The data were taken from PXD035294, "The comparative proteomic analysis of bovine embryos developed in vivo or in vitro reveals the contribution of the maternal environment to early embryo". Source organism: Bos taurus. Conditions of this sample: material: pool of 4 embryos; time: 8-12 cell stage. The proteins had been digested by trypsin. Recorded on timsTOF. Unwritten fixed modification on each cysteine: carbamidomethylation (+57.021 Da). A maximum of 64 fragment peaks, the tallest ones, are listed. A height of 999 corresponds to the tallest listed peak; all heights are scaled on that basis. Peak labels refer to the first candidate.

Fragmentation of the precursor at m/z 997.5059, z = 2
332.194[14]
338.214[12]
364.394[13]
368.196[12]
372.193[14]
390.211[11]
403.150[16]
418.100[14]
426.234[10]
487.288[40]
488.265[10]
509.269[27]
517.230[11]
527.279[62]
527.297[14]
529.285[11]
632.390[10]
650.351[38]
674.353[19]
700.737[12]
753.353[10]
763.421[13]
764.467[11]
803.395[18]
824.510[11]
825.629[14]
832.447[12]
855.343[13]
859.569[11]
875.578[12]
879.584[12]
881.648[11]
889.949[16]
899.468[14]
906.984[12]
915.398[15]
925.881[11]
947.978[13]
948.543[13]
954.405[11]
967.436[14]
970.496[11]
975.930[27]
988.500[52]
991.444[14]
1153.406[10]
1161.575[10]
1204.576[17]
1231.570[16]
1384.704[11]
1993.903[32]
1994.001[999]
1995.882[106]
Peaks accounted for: 487.288 -> y5; 509.269 -> b5-H2O; 527.279 -> b5; 650.351 -> y6; 674.353 -> b6; 763.421 -> y7; 803.395 -> b7; 889.949 -> y16-NH3 2+; 915.398 -> b8-NH3; 988.500 -> precursor-H2O 2+; 1231.570 -> b11; 1994.001 -> precursor
Top hit: TPQSLFEEDALLYGPVSK
Probability correct: 90%
Could also be: none
Modified residues: none; Monoisotopic mass: 1993.0044 Da; Error: -3.6 ppm; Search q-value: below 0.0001; Protein match: Mitochondrial genome maintenance exonuclease 1 (MGME1, Q1LZC4); Residues: 67-84; Neutral mass: 1992.997 Da; Order not shown by the fragments: T1-L5, E8-L11, G14-K18